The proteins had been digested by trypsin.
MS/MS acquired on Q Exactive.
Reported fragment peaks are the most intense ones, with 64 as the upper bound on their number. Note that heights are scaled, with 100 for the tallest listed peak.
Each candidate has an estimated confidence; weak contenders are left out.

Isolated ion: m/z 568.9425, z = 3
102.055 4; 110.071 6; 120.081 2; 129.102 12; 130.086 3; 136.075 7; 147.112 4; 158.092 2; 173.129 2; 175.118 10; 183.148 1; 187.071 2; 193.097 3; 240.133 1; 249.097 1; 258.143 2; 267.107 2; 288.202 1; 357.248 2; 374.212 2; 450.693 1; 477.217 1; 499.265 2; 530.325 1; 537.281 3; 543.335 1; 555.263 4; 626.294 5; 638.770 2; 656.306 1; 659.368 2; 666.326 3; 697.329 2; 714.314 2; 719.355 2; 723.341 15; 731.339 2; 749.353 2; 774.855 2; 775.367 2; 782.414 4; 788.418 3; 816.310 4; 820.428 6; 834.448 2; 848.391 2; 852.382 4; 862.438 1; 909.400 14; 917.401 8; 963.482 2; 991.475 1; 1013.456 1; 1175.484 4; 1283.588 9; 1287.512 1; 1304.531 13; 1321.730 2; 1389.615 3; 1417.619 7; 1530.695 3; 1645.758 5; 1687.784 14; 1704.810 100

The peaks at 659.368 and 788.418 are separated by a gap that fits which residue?
The gap equals 129.050 and corresponds to glutamate (E), which has a residue mass of 129.043.

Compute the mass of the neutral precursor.
From (m/z − 1.00728) × 3 we get 1703.806 Da.

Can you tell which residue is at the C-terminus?
R, that is, arginine.

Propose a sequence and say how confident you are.
RSSGREEDEEELLR
Chance of being right: 99%

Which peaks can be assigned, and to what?
102.055: immonium E; 158.092: y1-NH3+; 175.118: y1+; 288.202: y2+; 450.693: b8-NH3++; 530.325: y4+; 656.306: b6-NH3+; 659.368: y5+; 731.339: y12++; 774.855: y13++; 788.418: y6+; 917.401: b8+; 1175.484: b10+; 1287.512: b11-NH3+; 1304.531: b11+; 1389.615: a12+; 1417.619: b12+; 1530.695: b13+; 1704.810: precursor+

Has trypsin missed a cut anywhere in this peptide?
2, C-terminal to R1 and R5.

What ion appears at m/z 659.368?
m/z 659.368 is due to y5+, that is, the last 5 residues (EELLR), charge 1+.

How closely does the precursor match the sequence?
Against the calculated m/z of 568.9431, the error is -1.0 ppm.

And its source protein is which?
Actin-binding LIM protein 1 (Ablim1, Q8K4G5), residues 669 to 682.